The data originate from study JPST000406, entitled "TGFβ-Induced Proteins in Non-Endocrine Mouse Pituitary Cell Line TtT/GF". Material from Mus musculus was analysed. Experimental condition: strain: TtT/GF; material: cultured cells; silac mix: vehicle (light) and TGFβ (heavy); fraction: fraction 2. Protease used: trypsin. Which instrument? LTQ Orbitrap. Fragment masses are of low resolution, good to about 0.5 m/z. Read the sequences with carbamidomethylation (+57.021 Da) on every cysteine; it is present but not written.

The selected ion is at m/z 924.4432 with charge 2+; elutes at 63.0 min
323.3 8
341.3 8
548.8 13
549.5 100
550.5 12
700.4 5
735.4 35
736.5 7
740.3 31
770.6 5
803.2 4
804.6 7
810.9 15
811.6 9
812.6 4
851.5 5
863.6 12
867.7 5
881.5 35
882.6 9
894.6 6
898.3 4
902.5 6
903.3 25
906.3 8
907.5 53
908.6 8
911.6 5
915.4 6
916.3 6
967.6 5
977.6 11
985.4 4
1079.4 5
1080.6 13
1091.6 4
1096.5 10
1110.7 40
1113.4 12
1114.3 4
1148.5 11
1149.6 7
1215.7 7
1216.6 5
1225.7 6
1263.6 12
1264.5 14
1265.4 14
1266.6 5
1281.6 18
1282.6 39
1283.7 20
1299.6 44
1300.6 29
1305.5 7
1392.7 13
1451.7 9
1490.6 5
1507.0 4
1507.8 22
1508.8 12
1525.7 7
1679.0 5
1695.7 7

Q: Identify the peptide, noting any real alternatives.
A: NLIDEDGNNQWPEGLK[Label:13C(6)], near certain

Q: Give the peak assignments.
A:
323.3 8 y3 or b3-H2O
341.3 8 b3
548.8 13 n/a
549.5 100 y5
550.5 12 y5+i
700.4 5 b6
735.4 35 y6
736.5 7 y6+i
740.3 31 b7-NH3
770.6 5 n/a
803.2 4 n/a
804.6 7 n/a
810.9 15 y14^2
811.6 9 n/a
812.6 4 n/a
851.5 5 n/a
863.6 12 y7
867.7 5 y15^2
881.5 35 n/a
882.6 9 n/a
894.6 6 n/a
898.3 4 n/a
902.5 6 n/a
903.3 25 n/a
906.3 8 n/a
907.5 53 n/a
908.6 8 n/a
911.6 5 n/a
915.4 6 prec-H2O^2
916.3 6 n/a
967.6 5 b9-H2O
977.6 11 y8
985.4 4 b9
1079.4 5 n/a
1080.6 13 n/a
1091.6 4 y9
1096.5 10 b10-NH3
1110.7 40 n/a
1113.4 12 b10
1114.3 4 b10+i
1148.5 11 y10
1149.6 7 y10+i
1215.7 7 n/a
1216.6 5 n/a
1225.7 6 n/a
1263.6 12 y11
1264.5 14 n/a
1265.4 14 n/a
1266.6 5 n/a
1281.6 18 b11-H2O
1282.6 39 b11-NH3
1283.7 20 b11-NH3+i
1299.6 44 b11
1300.6 29 b11+i
1305.5 7 n/a
1392.7 13 y12
1451.7 9 n/a
1490.6 5 y13-NH3
1507.0 4 n/a
1507.8 22 y13 or b13-H2O
1508.8 12 n/a
1525.7 7 b13
1679.0 5 n/a
1695.7 7 b15

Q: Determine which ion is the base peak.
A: The annotation at m/z 549.5 is y5, which stands for the last 5 residues (PEGLK), charge 1+.